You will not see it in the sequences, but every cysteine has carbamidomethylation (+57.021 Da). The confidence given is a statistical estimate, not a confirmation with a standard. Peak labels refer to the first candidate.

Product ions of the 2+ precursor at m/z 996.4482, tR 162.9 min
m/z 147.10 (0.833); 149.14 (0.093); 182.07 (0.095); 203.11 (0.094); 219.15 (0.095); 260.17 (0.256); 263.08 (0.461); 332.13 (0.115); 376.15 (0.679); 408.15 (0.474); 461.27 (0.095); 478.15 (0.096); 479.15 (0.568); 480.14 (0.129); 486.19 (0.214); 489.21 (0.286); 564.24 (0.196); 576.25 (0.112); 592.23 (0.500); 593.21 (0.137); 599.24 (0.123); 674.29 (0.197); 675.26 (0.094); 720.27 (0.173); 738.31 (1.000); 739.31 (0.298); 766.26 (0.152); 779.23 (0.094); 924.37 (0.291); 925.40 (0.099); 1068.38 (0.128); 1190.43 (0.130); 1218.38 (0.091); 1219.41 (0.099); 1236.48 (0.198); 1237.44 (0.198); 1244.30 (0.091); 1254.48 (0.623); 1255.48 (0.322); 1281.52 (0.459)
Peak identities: 147.10 y1 | 260.17 y2 | 263.08 b2 | 376.15 b3 | 461.27 a4 or y4-NH3 | 478.15 y4 | 489.21 b4 | 576.25 b5 | 720.27 b7 | 738.31 y6 | 739.31 y6 isotope | 924.37 y7 | 925.40 y7 isotope | 1068.38 b10 | 1236.48 b11-H2O | 1254.48 b11 | 1255.48 b11 isotope
Suggested sequence: DM[Oxidation]LLSGSSFNWPYM[Oxidation]AIQ, 0.99
Calculated mass: 1990.8805 Da; Mass error: +0.7 ppm; Bonds covered: 10 of 16; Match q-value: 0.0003; Protein: COUP transcription factor 2 (Nr2f2, P43135); Measured neutral mass: 1990.882 Da; Residues whose order the peaks leave open: D1-M2, G6-S7, S8-N10, P12-Y13, M14-A15

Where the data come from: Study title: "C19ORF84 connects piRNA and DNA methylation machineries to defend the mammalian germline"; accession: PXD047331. Species sampled: Mus musculus. The sample was digested using trypsin. Instrument and fragmentation method: Orbitrap Fusion Lumos, HCD. Fragment tolerance: 0.5 m/z.